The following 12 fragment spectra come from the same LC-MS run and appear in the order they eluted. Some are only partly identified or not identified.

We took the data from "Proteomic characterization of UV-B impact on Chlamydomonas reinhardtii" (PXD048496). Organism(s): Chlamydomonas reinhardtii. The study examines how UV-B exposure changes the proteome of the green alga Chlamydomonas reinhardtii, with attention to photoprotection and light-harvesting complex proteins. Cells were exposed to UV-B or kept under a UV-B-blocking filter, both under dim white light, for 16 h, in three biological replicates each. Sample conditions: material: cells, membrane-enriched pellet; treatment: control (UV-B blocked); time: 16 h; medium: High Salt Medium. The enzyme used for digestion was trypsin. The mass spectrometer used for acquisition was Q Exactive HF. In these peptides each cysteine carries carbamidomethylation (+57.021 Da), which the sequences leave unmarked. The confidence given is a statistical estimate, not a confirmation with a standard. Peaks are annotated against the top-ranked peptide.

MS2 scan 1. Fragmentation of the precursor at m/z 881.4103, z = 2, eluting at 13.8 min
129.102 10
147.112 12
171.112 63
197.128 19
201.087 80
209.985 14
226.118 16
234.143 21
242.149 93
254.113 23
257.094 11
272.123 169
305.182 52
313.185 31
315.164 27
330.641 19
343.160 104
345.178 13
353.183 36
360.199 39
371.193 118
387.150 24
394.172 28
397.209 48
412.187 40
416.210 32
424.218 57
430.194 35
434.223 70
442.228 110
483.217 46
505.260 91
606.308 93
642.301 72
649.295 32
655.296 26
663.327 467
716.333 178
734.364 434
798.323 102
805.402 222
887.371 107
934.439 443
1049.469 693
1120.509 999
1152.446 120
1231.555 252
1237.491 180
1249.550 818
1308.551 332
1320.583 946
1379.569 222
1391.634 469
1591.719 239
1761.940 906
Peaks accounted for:
147.112: y1
234.143: y2
305.182: y3
434.223: y4
505.260: y5
606.308: y6
663.327: y7
734.364: y8
805.402: y9
934.439: y10
1049.469: y11
1120.509: y12
1249.550: y13
1320.583: y14
1391.634: y15
1591.719: y17
171.112: b2
242.149: b3
371.193: b4
442.228: b5
642.301: b7
129.102: y1-18
416.210: y4-18
1231.555: y13-18
353.183: b4-18
424.218: b5-18
201.087: int(AE)
254.113: int(AEA-18)
272.123: int(AEA)
343.160: int(AEAA)
387.150: int(AEAD)
Rank 1: AVAEAAEADEAAGTAEASK
Est. probability: 0.99
Competing matches: nothing close

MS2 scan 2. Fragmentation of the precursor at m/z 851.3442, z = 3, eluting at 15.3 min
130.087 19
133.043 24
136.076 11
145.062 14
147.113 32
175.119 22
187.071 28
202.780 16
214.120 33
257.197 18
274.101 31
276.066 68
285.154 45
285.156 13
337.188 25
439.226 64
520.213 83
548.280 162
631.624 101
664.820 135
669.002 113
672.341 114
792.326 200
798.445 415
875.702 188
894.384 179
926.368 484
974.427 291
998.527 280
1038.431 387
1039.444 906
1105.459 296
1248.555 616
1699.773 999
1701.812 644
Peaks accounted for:
147.113: y1
548.280: y4
1038.431: y8
145.062: b2
274.101: b3
926.368: b8
1039.444: b9
130.087: y1-17
792.326: y6-17
974.427: y8-64
133.043: Imm-C(cam)
136.076: Imm-Y
Rank 1: SGEM[Oxidation]YRGELCDAEDNM[Oxidation]NCQLK
Est. probability: 0.90
Competing matches: nothing close

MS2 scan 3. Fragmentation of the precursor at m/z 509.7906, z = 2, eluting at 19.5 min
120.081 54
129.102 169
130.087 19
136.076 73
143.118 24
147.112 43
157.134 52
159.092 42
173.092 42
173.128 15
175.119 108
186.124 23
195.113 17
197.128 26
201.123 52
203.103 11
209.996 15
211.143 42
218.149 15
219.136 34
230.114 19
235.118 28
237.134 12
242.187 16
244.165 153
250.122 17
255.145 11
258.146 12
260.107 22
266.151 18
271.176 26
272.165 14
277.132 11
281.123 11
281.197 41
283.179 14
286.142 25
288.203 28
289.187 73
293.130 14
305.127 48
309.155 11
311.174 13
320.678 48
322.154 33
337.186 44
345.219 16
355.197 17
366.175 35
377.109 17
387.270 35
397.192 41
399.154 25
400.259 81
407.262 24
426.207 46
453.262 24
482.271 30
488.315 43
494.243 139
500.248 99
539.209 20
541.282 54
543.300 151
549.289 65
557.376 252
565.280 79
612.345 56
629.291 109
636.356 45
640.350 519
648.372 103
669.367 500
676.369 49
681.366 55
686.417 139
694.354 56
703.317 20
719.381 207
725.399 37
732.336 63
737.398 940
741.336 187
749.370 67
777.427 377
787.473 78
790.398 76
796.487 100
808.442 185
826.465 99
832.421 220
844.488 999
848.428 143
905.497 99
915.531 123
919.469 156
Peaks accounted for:
147.112: y1
244.165: y2
543.300: y5
640.350: y6
320.678: y6^2
737.398: y7
808.442: y8
905.497: y9
211.143: b2
129.102: y1-18
130.087: y1-17
266.151: int(PAP)
397.192: int(PPAM)
494.243: int(PPPAM)
Rank 1: LPAPPPAMPK
Est. probability: 0.99
Competing matches: nothing close

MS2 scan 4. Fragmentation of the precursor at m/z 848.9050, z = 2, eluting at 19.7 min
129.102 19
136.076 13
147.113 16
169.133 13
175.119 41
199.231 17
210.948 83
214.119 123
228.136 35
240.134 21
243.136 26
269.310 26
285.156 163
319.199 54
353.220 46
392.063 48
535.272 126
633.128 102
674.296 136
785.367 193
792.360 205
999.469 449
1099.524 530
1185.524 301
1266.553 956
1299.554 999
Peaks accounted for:
147.113: y1
319.199: y3
535.272: y5
785.367: y7
1185.524: y11
214.119: b2
285.156: b3
999.469: b10
129.102: y1-18
228.136: int(LN)
136.076: Imm-Y
Rank 1: VNALNGEVDSYSETAK
Est. probability: 0.99
Competing matches: nothing close

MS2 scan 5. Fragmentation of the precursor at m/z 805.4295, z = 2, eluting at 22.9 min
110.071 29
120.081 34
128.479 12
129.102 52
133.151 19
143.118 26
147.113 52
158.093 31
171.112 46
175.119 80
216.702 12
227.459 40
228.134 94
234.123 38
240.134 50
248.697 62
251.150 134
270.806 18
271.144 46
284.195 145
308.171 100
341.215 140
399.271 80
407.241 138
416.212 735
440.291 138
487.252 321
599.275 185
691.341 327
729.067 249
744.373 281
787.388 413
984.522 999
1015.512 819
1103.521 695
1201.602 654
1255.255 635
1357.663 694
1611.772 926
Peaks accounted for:
147.113: y1
416.212: y4
487.252: y5
984.522: y12
171.112: b2
284.195: b3
129.102: y1-18
143.118: a2
Rank 1: AVLAAEAAGGAAAVAPGDK
Est. probability: 0.90
Competing matches: nothing close

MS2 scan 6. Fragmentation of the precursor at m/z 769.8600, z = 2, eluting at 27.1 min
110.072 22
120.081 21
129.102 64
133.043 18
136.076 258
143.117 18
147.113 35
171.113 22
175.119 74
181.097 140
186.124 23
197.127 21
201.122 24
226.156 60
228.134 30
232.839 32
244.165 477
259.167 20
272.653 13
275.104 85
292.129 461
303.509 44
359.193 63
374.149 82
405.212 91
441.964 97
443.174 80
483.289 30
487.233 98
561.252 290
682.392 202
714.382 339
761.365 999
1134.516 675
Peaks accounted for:
147.113: y1
244.165: y2
359.193: y3
561.252: y5
761.365: y7
1134.516: y10
292.129: b2
405.212: b3
129.102: y1-18
226.156: y2-18
275.104: b2-17
201.122: int(SI)
374.149: int(CNV)
487.233: int(LCNV)
133.043: Imm-C(cam)
136.076: Imm-Y
Rank 1: YQLCNVSISDDPK
Est. probability: 0.99
Competing matches: nothing close

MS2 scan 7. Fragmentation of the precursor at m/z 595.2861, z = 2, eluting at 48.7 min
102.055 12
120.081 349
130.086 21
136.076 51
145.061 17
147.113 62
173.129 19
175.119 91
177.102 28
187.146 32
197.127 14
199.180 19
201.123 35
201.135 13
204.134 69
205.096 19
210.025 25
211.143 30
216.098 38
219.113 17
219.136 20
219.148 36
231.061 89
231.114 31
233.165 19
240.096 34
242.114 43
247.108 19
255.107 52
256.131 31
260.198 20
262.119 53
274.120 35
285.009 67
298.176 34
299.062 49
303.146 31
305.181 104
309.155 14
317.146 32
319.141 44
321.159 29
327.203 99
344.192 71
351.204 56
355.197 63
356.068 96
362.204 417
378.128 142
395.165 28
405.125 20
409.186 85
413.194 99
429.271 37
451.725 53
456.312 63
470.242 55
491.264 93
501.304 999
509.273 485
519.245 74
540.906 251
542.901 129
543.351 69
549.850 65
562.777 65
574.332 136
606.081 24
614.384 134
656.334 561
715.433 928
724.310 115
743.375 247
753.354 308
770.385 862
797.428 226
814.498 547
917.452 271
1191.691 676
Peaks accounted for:
147.113: y1
204.134: y2
305.181: y3
362.204: y4
509.273: y5
656.334: y6
770.385: y7
917.452: y8
216.098: b3
130.086: y1-17
344.192: y4-18
491.264: y5-18
753.354: y7-17
255.107: b4-18
319.141: int(GFN)
409.186: int(FNF)
120.081: Imm-F
Rank 1: AGSGFNFFGTGK
Est. probability: 0.99
Competing matches: nothing close

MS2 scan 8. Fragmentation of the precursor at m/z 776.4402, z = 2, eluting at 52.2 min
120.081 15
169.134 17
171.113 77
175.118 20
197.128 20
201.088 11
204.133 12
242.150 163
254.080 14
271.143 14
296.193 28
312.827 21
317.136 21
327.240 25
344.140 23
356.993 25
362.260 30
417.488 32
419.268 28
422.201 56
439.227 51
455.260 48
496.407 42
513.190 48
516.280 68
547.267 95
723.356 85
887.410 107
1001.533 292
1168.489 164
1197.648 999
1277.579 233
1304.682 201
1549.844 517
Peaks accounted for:
204.133: y2
547.267: y5
1001.533: y10
1197.648: y12
171.113: b2
242.150: b3
169.134: int(PV-28)
197.128: int(PV)
439.227: int(PVGAN)
Rank 1: VAALPVGANLVEVDGK
Est. probability: 0.90
Competing matches: nothing close

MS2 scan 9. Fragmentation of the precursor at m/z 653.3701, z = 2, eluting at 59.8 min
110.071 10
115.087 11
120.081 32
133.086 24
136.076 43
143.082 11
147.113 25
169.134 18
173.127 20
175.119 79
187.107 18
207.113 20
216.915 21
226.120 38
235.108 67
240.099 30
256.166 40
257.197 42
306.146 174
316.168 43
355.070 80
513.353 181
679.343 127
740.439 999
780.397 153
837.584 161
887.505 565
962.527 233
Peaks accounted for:
175.119: y1
740.439: y7
887.505: y8
235.108: b2
306.146: b3
207.113: a2
115.087: int(AA-28)
143.082: int(AA)
226.120: int(PQ)
256.166: int(AAL)
120.081: Imm-F
136.076: Imm-Y
Rank 1: YAALFPQGVLAR
Est. probability: 0.90
Competing matches: nothing close

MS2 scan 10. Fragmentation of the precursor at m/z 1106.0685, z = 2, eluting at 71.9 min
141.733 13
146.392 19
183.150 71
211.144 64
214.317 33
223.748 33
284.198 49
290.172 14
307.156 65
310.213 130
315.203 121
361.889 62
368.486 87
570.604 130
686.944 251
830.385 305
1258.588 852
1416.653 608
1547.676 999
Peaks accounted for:
315.203: y3
830.385: y9
1258.588: y13
1416.653: y15
1547.676: y16
284.198: b3
183.150: int(PI-28)
211.144: int(PI)
310.213: int(PIV)
Rank 1: LGIAPIVMSAGELESGNAGEPAK
Est. probability: 0.90
Competing matches: nothing close

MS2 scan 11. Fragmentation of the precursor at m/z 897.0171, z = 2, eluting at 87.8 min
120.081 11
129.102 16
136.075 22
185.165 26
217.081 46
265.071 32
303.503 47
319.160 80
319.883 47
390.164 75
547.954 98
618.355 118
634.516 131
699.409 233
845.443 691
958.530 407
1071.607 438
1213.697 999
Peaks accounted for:
845.443: y7
958.530: y8
1071.607: y9
1213.697: y11
185.165: a2
Rank 1: LVAGPAAAALLAQTIEQR
Est. probability: 0.60
Competing matches: nothing close

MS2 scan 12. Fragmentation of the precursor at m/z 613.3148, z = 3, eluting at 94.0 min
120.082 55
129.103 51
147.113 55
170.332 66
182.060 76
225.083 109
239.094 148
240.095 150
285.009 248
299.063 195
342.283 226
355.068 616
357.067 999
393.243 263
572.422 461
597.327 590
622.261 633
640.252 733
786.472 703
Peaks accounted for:
147.113: y1
786.472: y8
640.252: b6
129.103: y1-18
Rank 1: [Gln->pyro-Glu]-QEGDNIQNAVLGVIAEGK
Est. probability: 0.60
Competing matches: nothing close